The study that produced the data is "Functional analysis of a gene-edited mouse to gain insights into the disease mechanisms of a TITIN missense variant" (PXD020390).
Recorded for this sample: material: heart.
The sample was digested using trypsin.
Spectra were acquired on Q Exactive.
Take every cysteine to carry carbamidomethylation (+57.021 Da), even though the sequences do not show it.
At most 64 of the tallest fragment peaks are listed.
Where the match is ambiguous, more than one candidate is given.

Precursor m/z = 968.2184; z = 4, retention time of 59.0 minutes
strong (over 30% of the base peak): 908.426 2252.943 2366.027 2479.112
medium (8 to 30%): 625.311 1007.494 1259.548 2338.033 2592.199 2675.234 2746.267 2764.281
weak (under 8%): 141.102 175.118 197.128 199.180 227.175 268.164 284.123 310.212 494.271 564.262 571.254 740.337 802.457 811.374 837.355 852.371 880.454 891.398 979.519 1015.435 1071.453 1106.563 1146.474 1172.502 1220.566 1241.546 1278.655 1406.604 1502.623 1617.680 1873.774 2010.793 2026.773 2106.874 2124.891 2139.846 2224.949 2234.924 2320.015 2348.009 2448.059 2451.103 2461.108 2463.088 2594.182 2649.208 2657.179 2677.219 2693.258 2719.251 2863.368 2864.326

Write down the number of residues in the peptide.
Number of residues: 34.

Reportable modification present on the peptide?
Nope.

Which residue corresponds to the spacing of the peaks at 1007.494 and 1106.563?
With a residue mass of 99.068, valine (V) matches the gap of 99.069.

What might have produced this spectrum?
LLEEDDHYMINEDQQGGHQLIITAVVPADMGVYR, probability 99%

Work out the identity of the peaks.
{"175.12": "y1", "197.13": "int. VP", "199.18": "a2", "227.18": "b2", "268.16": "int. VPA", "284.12": "int. PAD", "494.27": "y4", "571.25": "int. PADMGV", "625.31": "y5", "740.34": "y6", "811.37": "y7", "852.37": "b7", "891.40": "y8-NH3", "908.43": "y8", "1007.49": "y9", "1015.44": "b8", "1106.56": "y10", "1146.47": "b9", "1241.55": "b10-H2O", "1259.55": "b10", "1278.66": "y12", "1617.68": "b13", "1873.77": "b15", "2106.87": "b18-H2O", "2124.89": "b18", "2224.95": "a19", "2234.92": "b19-H2O", "2252.94": "b19", "2338.03": "a20", "2348.01": "b20-H2O", "2366.03": "b20", "2451.10": "a21", "2461.11": "b21-H2O", "2479.11": "b21", "2592.20": "b22", "2675.23": "b23-H2O", "2693.26": "b23", "2746.27": "b24-H2O", "2764.28": "b24", "2863.37": "b25"}
Further peaks fit a co-eluting peptide: LMATLFSTYASADTGDSGK (2+), giving y6 564.26, y9 837.36, y11 1071.45, y12 1172.50, y14 1406.60